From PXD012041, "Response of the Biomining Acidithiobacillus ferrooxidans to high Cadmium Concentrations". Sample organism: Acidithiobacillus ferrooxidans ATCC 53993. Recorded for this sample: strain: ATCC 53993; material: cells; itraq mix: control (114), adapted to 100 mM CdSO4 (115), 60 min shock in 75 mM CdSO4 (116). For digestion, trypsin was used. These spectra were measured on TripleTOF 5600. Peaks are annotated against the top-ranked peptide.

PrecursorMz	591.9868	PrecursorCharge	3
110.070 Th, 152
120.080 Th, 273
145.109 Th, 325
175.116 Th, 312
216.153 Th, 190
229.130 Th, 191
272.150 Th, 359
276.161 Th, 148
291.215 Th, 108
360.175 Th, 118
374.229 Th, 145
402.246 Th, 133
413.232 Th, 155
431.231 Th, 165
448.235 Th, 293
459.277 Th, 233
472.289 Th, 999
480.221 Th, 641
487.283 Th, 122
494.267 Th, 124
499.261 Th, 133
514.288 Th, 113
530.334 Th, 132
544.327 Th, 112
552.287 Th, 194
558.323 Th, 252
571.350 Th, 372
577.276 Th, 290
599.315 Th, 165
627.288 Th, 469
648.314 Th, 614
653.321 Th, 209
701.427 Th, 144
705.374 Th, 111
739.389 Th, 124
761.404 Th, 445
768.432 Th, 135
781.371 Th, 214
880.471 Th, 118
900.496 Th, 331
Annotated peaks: 145.109 tag ion, 175.116 y(1), 229.130 y(2)-NH3, 360.175 y(3)-NH3, 448.235 y(4), 472.289 b(3), 571.350 b(4), 577.276 y(5), 648.314 y(6), 761.404 y(7), 768.432 b(7)-H2O, 900.496 b(9)
Ranked matches:
#1 (+144.10)-VLDVGTGGGLLAEAMAR - 99%
Modified residues: an iTRAQ 4-plex tag on the N-terminus
Formula: C73[13C]3H132N21[15N]O24S
Share of listed intensity explained: 45%
Bond coverage: 8 of 16
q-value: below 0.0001
From protein: Ubiquinone biosynthesis O-methyltransferase (ubiG, A0A2W1KGJ6)
Location: 51-67
Measured neutral mass: 1772.939 Da
Stretches of unproven order: V1-D3, G5-G9, A14-A16